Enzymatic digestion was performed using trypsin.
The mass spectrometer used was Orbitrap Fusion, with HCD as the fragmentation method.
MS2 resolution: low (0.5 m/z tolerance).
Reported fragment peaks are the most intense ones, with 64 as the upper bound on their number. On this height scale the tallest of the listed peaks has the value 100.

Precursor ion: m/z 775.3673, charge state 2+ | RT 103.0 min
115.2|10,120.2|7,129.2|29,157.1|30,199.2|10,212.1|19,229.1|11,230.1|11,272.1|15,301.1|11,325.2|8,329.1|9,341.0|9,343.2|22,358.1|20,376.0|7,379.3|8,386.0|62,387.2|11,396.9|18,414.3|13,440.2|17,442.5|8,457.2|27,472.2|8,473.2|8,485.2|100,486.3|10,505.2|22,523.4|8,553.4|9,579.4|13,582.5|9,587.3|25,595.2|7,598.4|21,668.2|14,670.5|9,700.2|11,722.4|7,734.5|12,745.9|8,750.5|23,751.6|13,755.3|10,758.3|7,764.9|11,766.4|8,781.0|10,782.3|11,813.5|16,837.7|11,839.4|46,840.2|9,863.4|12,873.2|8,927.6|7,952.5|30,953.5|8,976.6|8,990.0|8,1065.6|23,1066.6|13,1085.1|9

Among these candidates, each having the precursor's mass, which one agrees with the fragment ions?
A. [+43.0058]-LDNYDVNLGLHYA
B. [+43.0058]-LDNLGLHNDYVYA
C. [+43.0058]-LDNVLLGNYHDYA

Option C: [+43.0058]-LDNVLLGNYHDYA. Ion matches (b and y): 5 for A, 4 for B and 12 for C.

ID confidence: 0.90
Fragment assignments: 485.2 b4, 386.0 b3, 839.4 y7, 157.1 b1, 952.5 y8, 129.2 a1, 457.2 a4, 750.5 b7-H2O, 1065.6 y9, 505.2 y4, 598.4 b5, 358.1 a3, 272.1 b2, 668.2 y5, 1066.6 y9+i, 751.6 b7-H2O+i, 782.3 y6, 387.2 b3+i, 486.3 b4+i, 953.5 y8+i, 766.4 p-H2O²⁺